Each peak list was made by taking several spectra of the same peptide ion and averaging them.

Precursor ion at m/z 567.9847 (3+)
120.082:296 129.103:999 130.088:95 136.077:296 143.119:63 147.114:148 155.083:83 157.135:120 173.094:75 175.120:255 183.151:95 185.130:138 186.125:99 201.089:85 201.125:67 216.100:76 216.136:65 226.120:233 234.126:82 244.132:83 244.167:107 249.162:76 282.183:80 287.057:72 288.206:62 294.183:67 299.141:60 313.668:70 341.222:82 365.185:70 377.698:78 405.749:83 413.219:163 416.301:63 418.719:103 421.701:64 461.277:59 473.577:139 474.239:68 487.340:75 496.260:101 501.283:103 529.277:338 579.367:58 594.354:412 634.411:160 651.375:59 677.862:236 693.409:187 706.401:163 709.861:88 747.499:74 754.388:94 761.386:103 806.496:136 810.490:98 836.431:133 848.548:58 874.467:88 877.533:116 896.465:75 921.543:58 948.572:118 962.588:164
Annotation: 175.120 y1 +R | 416.301 y3 +IK | 579.367 y4 +Y | 693.409 y5 +N | 806.496 y6 +L | 877.533 y7 +A | 948.572 y8 +A | 529.277 b5 | 313.668 b6^2 +P | 754.388 b7 +Q | 377.698 b7^2 | 413.219 b8^2 +A | 896.465 b9 +A | 501.283 a5 | 136.077 immonium Y
Rank 1: DRSGLPQAALNYIKR
Certainty: 0.99
PTMs: none
Calculated mass: 1700.9322 Da
Cleavages seen: 9 of 14
Order not shown by the fragments: D1-L5, I13-K14

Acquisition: The specimen is from Escherichia coli. Peptides were fragmented with HCD.